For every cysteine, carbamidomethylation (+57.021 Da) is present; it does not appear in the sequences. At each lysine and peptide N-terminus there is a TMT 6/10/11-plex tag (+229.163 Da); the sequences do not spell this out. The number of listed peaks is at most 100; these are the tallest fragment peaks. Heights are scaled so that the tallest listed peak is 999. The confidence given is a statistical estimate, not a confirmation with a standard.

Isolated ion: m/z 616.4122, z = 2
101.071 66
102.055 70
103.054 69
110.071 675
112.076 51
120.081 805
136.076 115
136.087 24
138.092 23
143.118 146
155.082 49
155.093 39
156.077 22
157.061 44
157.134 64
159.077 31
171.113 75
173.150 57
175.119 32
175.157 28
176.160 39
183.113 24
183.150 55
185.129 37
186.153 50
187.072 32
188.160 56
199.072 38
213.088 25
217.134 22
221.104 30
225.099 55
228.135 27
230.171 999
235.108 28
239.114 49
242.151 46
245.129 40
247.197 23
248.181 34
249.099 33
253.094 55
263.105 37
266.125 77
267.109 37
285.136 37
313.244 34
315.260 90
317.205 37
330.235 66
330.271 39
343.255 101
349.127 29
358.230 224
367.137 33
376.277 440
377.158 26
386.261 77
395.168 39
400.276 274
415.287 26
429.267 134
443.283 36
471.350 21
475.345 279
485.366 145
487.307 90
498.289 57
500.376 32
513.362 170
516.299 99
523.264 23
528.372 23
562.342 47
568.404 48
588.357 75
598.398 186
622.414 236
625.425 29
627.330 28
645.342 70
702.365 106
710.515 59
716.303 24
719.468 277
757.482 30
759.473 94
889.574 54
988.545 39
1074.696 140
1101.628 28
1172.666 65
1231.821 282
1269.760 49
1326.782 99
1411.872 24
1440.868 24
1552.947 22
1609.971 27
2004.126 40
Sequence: LGLPFVK (high)
Mods: only the fixed ones | Molecular formula: C55[13C]8H104N10[15N]2O12 | Monoisotopic mass: 1230.8106 Da | Explained intensity: 45% | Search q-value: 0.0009 | Neutral mass: 1230.810 Da
Marked peaks: y1 376.277, y2 475.345, y3 622.414, y4 719.468, y6 889.574, b1 343.255, b2 400.276, b3 513.362, b5 757.482, a1 315.260, a3 485.366, parent 1231.821, imm(F) 120.081, intact tag 230.171

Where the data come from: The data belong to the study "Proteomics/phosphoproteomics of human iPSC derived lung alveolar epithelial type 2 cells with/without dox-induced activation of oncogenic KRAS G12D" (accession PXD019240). Species: Homo sapiens. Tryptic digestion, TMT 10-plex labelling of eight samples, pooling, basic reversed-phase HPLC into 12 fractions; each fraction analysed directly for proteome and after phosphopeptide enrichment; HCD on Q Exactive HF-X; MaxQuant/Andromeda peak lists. Experimental condition: strain: iPSC line with NKX2-1 GFP and SFTPC tdTomato reporters; material: iPSC-derived alveolar epithelial type 2 cells; genotype: doxycycline-inducible KRAS G12D in AAVS1; extract: whole proteome; tmt mix: doxycycline vs vehicle. Peptides were produced with trypsin as the protease. Mass spectrometer used: Q Exactive HF-X. Fragments with a clear isotope pattern were recalculated as singly charged ions.